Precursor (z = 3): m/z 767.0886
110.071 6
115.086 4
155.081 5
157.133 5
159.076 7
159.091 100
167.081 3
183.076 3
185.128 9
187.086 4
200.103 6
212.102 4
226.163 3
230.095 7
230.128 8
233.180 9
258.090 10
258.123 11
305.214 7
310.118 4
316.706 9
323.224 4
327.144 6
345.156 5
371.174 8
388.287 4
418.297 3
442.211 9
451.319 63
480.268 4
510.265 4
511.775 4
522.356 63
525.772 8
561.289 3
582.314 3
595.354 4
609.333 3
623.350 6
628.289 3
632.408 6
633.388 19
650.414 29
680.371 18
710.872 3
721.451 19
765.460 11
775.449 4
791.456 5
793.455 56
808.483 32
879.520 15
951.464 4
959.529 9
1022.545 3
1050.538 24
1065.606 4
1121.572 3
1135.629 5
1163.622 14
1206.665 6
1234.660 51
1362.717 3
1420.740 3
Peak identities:
| m/z | ion |
|---|---|
| 451.319 | y1 |
| 226.163 | y1 2+ |
| 522.356 | y2 |
| 650.414 | y3 |
| 721.451 | y4 |
| 808.483 | y5 |
| 879.520 | y6 |
| 1065.606 | y7 |
| 185.128 | b2 |
| 623.350 | b6 |
| 680.371 | b7 |
| 793.455 | b8 |
| 1050.538 | b10 |
| 525.772 | b10 2+ |
| 1163.622 | b11 |
| 582.314 | b11 2+ |
| 1234.660 | b12 |
| 1420.740 | b13 |
| 710.872 | b13 2+ |
| 632.408 | y3-H2O |
| 633.388 | y3-NH3 |
| 791.456 | y5-NH3 |
| 775.449 | b8-H2O |
| 157.133 | a2 |
| 595.354 | a6 |
| 765.460 | a8 |
| 1022.545 | a10 |
| 1135.629 | a11 |
| 1206.665 | a12 |
| 159.076 | internal-AS |
| 200.103 | internal-AQ |
| 230.095 | internal-PC[+57.0215]-CO |
| 230.128 | internal-AW-CO |
| 258.090 | internal-PC[+57.0215] |
| 258.123 | internal-AW |
| 345.156 | internal-C[+57.0215]LA |
| 371.174 | internal-LPC[+57.0215] |
| 442.211 | internal-PC[+57.0215]LA |
| 628.289 | internal-PC[+57.0215]LAW |
| 110.071 | imm(H) |
| 159.091 | imm(W) |
| 305.214 | tag ion |
Proposed peptide: LAVTTHGLPC[+57.0215]LAWASAQAK[+304.2071]
Estimated confidence: 99%
Close rivals: none found
Monoisotopic mass: 2298.2479 Da | Taxon: Homo sapiens | Residues the ladder does not order: L1-A2, V3-H6, P9-C10

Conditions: In terms of species, the sample is from Homo sapiens. Proteins were subjected to digestion with trypsin. MS2 spectra: HCD, acquired on Orbitrap Exploris 480.